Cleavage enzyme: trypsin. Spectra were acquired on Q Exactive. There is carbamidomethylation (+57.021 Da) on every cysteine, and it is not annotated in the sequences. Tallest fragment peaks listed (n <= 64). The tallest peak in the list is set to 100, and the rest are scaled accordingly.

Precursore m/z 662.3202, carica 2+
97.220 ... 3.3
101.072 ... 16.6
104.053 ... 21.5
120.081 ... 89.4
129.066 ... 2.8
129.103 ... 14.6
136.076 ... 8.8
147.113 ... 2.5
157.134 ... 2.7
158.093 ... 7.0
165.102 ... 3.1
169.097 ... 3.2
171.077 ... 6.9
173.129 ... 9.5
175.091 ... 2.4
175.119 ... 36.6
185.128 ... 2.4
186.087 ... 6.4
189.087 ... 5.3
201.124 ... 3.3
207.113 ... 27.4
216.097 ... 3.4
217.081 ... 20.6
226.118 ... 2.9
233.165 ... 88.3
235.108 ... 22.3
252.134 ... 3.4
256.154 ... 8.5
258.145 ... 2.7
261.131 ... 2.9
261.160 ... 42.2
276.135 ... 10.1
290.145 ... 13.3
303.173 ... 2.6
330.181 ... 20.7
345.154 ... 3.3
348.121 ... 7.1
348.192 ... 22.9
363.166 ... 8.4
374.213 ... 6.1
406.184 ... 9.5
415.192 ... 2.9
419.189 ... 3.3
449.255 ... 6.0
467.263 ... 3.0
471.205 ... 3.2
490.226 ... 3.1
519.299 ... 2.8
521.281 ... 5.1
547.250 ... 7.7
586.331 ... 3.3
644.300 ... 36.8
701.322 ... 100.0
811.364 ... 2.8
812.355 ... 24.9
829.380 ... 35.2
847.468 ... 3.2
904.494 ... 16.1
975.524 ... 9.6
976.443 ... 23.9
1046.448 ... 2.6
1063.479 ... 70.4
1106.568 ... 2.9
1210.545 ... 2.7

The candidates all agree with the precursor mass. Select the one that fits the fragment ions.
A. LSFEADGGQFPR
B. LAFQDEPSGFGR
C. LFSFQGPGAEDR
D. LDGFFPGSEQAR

C; LFSFQGPGAEDR. How many b and y ions does each candidate match? 5 for A, 3 for B, 14 for C and 3 for D.

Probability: 0.99
Peak labels: 175.119: y1, 290.145: y2, 419.189: y3, 490.226: y4, 547.250: y5, 644.300: y6, 701.322: y7, 829.380: y8, 415.192: y8(2+), 976.443: y9, 1063.479: y10, 1210.545: y11, 261.160: b2, 348.192: b3, 158.093: y1-NH3, 811.364: y8-H2O, 812.355: y8-NH3, 406.184: y8-H2O(2+), 1046.448: y10-NH3, 330.181: b3-H2O, 233.165: a2, 129.066: internal GA, 186.087: internal QG, 207.113: internal FS-CO, 226.118: internal PGA, 235.108: internal FS, 276.135: internal FQ, 345.154: internal SFQ-H2O, 363.166: internal SFQ, 101.072: immonium Q, 120.081: immonium F